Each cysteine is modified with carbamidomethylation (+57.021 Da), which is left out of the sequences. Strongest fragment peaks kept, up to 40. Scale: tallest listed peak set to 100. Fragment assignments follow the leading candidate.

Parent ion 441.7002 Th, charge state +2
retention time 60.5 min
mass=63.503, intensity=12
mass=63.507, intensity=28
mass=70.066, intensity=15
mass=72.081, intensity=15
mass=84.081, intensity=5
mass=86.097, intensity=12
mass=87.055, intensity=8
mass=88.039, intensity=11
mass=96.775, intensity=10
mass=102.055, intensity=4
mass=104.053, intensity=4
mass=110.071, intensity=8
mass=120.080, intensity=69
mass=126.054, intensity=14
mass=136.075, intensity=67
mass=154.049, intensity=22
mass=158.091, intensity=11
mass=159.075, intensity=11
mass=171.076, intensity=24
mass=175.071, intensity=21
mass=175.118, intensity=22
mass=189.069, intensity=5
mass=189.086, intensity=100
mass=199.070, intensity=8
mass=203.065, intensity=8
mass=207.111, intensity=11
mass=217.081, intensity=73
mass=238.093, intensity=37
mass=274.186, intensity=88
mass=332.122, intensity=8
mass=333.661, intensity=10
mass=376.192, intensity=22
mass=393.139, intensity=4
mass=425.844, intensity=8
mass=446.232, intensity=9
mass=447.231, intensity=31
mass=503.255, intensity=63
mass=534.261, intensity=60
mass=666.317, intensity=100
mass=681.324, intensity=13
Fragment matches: {"72.081": "Imm-V", "88.039": "Imm-D", "102.055": "Imm-E", "136.075": "Imm-Y", "158.091": "y(1)-NH3", "175.118": "y(1)", "189.086": "a(2)", "199.070": "b(2)-H2O", "217.081": "b(2)", "274.186": "y(2)", "333.661": "y(6)++", "393.139": "int YGGD", "446.232": "y(4)", "503.255": "y(5)", "666.317": "y(6)"}
Possible sequences: {"SEYGGDVR": "near certain"}
Modifications: none | Calculated mass: 881.3879 Da | Matched intensity: 56% | Backbone bonds with an ion: 5 of 7 | Precursor neutral mass: 881.386 Da | Residues whose order the peaks leave open: S1-E2, G5-D6

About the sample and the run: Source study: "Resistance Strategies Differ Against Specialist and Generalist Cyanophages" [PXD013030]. Sample conditions: organism: Synechococcus; treatment: cyanophage infection. Peptides were produced with trypsin as the protease. Mass spectrometer Q Exactive, fragmentation HCD.